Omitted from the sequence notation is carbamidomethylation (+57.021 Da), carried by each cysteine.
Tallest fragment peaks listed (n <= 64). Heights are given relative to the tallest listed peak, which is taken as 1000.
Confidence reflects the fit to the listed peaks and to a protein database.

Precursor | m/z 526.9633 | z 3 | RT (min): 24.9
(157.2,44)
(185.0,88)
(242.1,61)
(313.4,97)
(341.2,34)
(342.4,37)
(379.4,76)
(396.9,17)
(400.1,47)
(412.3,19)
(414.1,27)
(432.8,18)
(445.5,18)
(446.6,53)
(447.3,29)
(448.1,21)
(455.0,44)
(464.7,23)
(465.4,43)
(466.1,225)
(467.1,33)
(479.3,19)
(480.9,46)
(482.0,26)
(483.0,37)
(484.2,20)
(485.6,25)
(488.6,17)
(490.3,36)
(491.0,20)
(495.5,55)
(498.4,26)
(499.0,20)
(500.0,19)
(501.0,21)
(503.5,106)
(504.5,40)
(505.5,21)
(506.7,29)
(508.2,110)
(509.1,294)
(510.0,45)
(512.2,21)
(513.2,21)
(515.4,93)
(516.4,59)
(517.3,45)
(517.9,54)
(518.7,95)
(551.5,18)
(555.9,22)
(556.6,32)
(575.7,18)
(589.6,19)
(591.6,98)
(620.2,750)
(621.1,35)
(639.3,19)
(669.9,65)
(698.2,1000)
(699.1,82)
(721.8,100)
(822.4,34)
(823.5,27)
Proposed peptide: ALGVGASHELKAQAAR
Chance of being right: 0.99
Mods: none
Formula: C67H115N23O21
Theoretical neutral mass: 1577.8638 Da
Precursor error: +2.7 ppm
Bond coverage: 7 of 15
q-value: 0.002
Identified fragments:
(157.2,44) [n/a]
(185.0,88) [b2]
(242.1,61) [b3]
(313.4,97) [n/a]
(341.2,34) [b4]
(342.4,37) [n/a]
(379.4,76) [n/a]
(396.9,17) [n/a]
(400.1,47) [n/a]
(412.3,19) [n/a]
(414.1,27) [n/a]
(432.8,18) [n/a]
(445.5,18) [n/a]
(446.6,53) [n/a]
(447.3,29) [n/a]
(448.1,21) [n/a]
(455.0,44) [n/a]
(464.7,23) [n/a]
(465.4,43) [n/a]
(466.1,225) [n/a]
(467.1,33) [n/a]
(479.3,19) [n/a]
(480.9,46) [n/a]
(482.0,26) [n/a]
(483.0,37) [n/a]
(484.2,20) [n/a]
(485.6,25) [n/a]
(488.6,17) [n/a]
(490.3,36) [n/a]
(491.0,20) [n/a]
(495.5,55) [n/a]
(498.4,26) [n/a]
(499.0,20) [n/a]
(500.0,19) [n/a]
(501.0,21) [n/a]
(503.5,106) [y15^3+ or y9-H2O^2+]
(504.5,40) [n/a]
(505.5,21) [n/a]
(506.7,29) [n/a]
(508.2,110) [n/a]
(509.1,294) [n/a]
(510.0,45) [n/a]
(512.2,21) [y9^2+]
(513.2,21) [n/a]
(515.4,93) [n/a]
(516.4,59) [n/a]
(517.3,45) [n/a]
(517.9,54) [n/a]
(518.7,95) [n/a]
(551.5,18) [n/a]
(555.9,22) [y10^2+]
(556.6,32) [n/a]
(575.7,18) [n/a]
(589.6,19) [n/a]
(591.6,98) [y11^2+]
(620.2,750) [y12^2+]
(621.1,35) [n/a]
(639.3,19) [n/a]
(669.9,65) [n/a]
(698.2,1000) [y14^2+]
(699.1,82) [n/a]
(721.8,100) [n/a]
(822.4,34) [b9]
(823.5,27) [n/a]

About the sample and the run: Proteins were digested with trypsin. Instrument of acquisition: LTQ Orbitrap Elite. Low-resolution MS/MS; allow 0.5 m/z on fragment masses.